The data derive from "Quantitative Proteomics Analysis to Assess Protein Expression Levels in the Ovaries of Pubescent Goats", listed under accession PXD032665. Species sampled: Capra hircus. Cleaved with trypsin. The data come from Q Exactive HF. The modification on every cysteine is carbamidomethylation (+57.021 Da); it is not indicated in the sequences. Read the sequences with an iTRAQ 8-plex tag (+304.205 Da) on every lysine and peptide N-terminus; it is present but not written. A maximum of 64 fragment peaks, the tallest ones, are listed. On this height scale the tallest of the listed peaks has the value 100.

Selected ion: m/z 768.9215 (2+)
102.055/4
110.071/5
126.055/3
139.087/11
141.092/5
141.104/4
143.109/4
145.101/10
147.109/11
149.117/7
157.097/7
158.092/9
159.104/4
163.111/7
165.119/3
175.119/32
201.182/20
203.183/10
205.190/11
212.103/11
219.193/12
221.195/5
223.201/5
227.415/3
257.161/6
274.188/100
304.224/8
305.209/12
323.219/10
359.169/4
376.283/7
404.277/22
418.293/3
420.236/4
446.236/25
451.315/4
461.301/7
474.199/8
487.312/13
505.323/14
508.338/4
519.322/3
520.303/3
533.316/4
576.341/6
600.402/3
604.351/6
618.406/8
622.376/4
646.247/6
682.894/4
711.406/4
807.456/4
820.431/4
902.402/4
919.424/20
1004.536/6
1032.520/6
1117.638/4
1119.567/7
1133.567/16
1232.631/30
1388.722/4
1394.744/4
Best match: VTLPNFDGDVR
Conf.: 98%
Other possibilities: n/a
Chemical formula: C61[13C]7H109N18[15N]O21
Calculated mass: 1535.8251 Da
Precursor mass error: +2.2 ppm
Share of listed intensity explained: 51%
Observed mass: 1535.828 Da
Fragment assignments: 158.092 y(1)-NH3; 175.119 y(1); 212.103 internal-PN; 257.161 y(2)-NH3; 274.188 y(2); 359.169 internal-PNF; 376.283 a(1); 404.277 b(1); 446.236 y(4); 474.199 internal-PNFD; 487.312 b(2)-H2O; 505.323 b(2); 600.402 b(3)-H2O; 618.406 b(3); 646.247 internal-PNFDGD; 902.402 y(8)-NH3; 919.424 y(8); 1032.520 y(9); 1133.567 y(10)